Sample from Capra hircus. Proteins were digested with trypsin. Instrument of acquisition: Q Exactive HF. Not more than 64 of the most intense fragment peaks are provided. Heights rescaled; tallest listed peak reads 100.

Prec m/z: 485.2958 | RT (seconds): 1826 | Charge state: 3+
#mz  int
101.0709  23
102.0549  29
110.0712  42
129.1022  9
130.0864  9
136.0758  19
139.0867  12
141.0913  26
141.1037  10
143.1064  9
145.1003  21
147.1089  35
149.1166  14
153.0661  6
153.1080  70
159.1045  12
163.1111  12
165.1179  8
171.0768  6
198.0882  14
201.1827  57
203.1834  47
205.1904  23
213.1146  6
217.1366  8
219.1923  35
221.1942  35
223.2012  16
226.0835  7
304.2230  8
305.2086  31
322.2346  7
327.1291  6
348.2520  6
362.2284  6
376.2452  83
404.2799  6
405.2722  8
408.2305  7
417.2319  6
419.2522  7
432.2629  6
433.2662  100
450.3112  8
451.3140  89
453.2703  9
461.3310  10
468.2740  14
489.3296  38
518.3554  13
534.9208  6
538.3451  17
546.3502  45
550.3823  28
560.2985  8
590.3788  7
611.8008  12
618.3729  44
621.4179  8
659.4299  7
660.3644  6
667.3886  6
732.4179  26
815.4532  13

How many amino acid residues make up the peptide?
The peptide has 8 residues.

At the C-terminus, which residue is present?
Lysine (K).

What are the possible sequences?
[iTRAQ8plex]-ALENTAVK[iTRAQ8plex] - 0.99

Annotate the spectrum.
451.3140 y1 | 376.2452 b1 | 618.3729 b3 | 489.3296 b2 | 305.2086 whole tag | 102.0549 Imm-E | 550.3823 y2 | 732.4179 b4 | 815.4532 b5-H2O | 461.3310 a2 | 621.4179 y3 | 590.3788 a3 | 348.2520 a1

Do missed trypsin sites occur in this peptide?
No.